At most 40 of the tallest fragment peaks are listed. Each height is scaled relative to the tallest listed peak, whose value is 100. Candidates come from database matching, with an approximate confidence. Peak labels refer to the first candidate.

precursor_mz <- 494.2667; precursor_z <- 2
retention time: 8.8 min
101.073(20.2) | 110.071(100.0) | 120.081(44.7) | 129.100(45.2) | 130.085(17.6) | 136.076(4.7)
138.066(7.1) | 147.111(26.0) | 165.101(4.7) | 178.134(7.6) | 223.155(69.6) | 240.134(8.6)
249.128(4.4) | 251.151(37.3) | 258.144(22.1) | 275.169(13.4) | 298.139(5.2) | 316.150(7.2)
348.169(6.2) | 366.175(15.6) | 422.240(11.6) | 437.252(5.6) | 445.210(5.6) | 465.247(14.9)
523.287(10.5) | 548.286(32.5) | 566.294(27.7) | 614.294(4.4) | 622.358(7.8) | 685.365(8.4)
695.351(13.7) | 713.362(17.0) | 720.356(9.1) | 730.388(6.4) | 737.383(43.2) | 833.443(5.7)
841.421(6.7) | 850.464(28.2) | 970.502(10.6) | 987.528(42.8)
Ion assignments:
- imm H, 110.071
- a2, 223.155
- imm F, 120.081
- y6, 737.383
- precursor, 987.528
- b2, 251.151
- b5-H2O, 548.286
- y7, 850.464
- b5, 566.294
- y1, 147.111
- y2-NH3, 258.144
- y1-NH3, 130.085
- b6, 713.362
- b3, 366.175
- b4, 465.247
- b6-H2O, 695.351
- y2, 275.169
- y3, 422.240
- y4, 523.287
- y6-NH3, 720.356
- a6, 685.365
- y5, 622.358
- int. DVT, 316.150
- b7, 841.421
- b3-H2O, 348.169
- y7-NH3, 833.443
- a4, 437.252
- int. DVT-H2O, 298.139
Call: HIDVTFQK (99%)
Modifications: none
Calculated mass: 986.5185 Da
Mass error: +0.3 ppm
Bonds covered: 7 of 7
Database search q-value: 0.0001
Order not shown by the fragments: none

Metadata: The proteins had been digested by trypsin.